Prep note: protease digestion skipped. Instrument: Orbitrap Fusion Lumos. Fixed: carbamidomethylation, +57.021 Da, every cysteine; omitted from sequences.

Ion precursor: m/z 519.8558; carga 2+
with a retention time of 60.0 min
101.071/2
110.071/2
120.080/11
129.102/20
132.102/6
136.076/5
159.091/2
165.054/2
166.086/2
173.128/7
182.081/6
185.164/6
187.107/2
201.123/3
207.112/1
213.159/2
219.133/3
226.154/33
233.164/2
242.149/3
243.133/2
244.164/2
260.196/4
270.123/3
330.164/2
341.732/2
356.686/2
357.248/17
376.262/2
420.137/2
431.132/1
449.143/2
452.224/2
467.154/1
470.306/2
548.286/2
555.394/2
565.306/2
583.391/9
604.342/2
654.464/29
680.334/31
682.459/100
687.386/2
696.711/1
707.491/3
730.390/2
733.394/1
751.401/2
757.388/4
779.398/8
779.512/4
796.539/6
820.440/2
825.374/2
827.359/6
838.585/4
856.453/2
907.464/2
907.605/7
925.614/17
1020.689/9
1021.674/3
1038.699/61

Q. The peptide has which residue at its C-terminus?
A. L/I, that is, leucine or isoleucine.

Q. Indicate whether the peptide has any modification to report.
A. No modifications to list.

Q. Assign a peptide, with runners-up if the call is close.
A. SLIRLVPKL, confident, 98%

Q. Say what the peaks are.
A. 132.102 is y1 | 173.128 is a2 | 201.123 is b2 | 260.196 is y2 | 341.732 is b6++ | 357.248 is y3 | 470.306 is b4 | 555.394 is a5 | 583.391 is b5 | 654.464 is a6 | 682.459 is b6 | 779.512 is b7 | 838.585 is y7 | 907.605 is b8 | 1038.699 is parent

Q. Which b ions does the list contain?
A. b2, b4, b5, b6, b7 and b8.